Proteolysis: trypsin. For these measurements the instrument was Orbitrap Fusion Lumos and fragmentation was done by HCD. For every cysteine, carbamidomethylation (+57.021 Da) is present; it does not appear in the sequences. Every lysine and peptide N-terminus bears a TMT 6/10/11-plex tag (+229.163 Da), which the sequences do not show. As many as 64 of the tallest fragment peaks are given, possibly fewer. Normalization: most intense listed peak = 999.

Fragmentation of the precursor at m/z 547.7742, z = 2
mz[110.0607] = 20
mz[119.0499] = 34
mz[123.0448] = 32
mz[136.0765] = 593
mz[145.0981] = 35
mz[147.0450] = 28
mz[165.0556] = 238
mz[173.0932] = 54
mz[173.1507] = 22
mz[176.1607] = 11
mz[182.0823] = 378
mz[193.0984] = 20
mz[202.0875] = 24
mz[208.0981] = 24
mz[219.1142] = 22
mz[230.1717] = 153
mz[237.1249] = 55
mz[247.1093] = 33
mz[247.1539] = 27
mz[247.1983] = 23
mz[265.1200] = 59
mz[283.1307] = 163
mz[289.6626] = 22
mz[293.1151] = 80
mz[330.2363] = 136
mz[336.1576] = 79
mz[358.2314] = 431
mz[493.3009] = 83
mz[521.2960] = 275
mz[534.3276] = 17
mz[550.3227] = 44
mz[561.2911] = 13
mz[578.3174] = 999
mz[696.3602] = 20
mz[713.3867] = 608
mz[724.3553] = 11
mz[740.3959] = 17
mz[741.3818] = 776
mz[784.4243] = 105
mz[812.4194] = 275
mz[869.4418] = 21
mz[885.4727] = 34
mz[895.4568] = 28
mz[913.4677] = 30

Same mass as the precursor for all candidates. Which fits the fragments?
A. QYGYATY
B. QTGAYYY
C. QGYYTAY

Answer: A

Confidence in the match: high, 99%
Identified fragments:
Imm-Y	136.0765
AT-CO internal	145.0981
AT internal	173.0932
y_1+	182.0823
whole tag	230.1717
y_2-H2O+	265.1200
y_2+	283.1307
a_1+	330.2363
y_3-H2O+	336.1576
b_1+	358.2314
a_2+	493.3009
b_2+	521.2960
a_3+	550.3227
b_3-NH3+	561.2911
b_3+	578.3174
a_4+	713.3867
b_4-NH3+	724.3553
b_4+	741.3818
a_5+	784.4243
b_5+	812.4194
a_6+	885.4727
b_6-H2O+	895.4568
b_6+	913.4677